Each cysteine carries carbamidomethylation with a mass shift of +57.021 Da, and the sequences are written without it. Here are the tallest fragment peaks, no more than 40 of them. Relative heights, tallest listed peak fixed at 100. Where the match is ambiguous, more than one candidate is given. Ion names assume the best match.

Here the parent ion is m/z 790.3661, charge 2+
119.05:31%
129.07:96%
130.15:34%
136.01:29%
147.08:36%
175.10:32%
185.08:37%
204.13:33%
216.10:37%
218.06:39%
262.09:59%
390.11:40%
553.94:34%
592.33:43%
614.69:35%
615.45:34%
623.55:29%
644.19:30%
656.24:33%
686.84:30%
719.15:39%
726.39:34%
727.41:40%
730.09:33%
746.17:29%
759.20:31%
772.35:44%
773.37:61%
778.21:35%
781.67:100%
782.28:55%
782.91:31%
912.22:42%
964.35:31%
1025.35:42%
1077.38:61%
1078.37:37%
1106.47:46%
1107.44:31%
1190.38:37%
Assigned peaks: 781.67 precursor-H2O(2+); 129.07 y1-H2O; 1077.38 y10; 262.09 b2; 592.33 y6; 390.11 b3; 218.06 y2; 1190.38 y11; 1078.37 y10 isotope; 147.08 y1; 778.21 y7; 656.24 b6-H2O
Candidate sequences:
- TCQINGQWSGTEAK - 0.99
Chemical formula: C65H102N20O24S | Theoretical neutral mass: 1578.7097 Da | Protein's organism: Exaiptasia diaphana | Precursor neutral mass: 1578.718 Da | Stretches of unproven order: T1-C2, N5-Q7, S9-E12

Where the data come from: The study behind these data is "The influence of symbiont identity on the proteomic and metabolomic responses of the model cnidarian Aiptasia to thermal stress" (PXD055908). Sample organism: Exaiptasia diaphana. The sample: material: host tissue fraction (symbionts removed). Digestion enzyme: trypsin. Mass spectrometer: Orbitrap Fusion Lumos. Fragmentation method: HCD. Fragments were measured at unit resolution, so match them within 0.5 m/z.